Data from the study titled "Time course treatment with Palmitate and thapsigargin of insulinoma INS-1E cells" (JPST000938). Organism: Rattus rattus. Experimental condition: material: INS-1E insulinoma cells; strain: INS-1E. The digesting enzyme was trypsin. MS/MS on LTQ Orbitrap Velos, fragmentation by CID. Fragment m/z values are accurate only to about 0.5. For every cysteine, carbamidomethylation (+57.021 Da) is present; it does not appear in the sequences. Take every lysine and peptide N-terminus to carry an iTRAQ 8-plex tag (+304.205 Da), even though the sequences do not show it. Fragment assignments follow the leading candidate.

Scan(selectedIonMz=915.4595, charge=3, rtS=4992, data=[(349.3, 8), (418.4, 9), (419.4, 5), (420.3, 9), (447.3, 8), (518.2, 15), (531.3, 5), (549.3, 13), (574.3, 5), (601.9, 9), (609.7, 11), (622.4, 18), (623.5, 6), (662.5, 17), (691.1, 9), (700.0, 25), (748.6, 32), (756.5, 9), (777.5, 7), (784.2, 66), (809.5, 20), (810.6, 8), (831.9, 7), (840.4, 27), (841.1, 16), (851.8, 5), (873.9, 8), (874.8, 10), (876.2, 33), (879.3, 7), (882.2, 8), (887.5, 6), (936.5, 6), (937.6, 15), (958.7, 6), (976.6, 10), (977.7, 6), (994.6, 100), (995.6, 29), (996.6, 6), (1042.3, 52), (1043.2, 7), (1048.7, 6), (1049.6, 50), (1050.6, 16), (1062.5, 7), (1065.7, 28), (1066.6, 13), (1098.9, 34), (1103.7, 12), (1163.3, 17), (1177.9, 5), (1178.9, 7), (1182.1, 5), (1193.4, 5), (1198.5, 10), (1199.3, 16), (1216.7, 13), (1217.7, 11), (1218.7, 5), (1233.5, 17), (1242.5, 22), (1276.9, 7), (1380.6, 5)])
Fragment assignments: 349.3 -> y(3); 418.4 -> b(1); 420.3 -> y(4); 531.3 -> y(5)-H2O; 549.3 -> y(5); 609.7 -> b(9)^2+; 622.4 -> b(3); 623.5 -> b(3) M+1; 662.5 -> y(6); 691.1 -> b(10)^2+; 748.6 -> b(11)^2+; 784.2 -> b(12)^2+; 809.5 -> y(7); 810.6 -> y(7) M+1; 876.2 -> b(14)^2+; 936.5 -> b(6); 937.6 -> y(8); 994.6 -> y(9); 995.6 -> y(9) M+1; 1042.3 -> b(17)^2+; 1048.7 -> y(10)-NH3; 1049.6 -> b(7); 1050.6 -> b(7) M+1; 1065.7 -> y(10); 1066.6 -> y(10) M+1; 1098.9 -> b(18)^2+; 1163.3 -> b(19)^2+; 1242.5 -> b(21)^2+; 1276.9 -> b(22)-H2O^2+
Best candidate: LGM(ox)PGCLPAYDALAGQFIEASSR - 0.70; or LGMP(ox)GCLPAYDALAGQFIEASSR - 0.30
Neutral mass: 2743.357 Da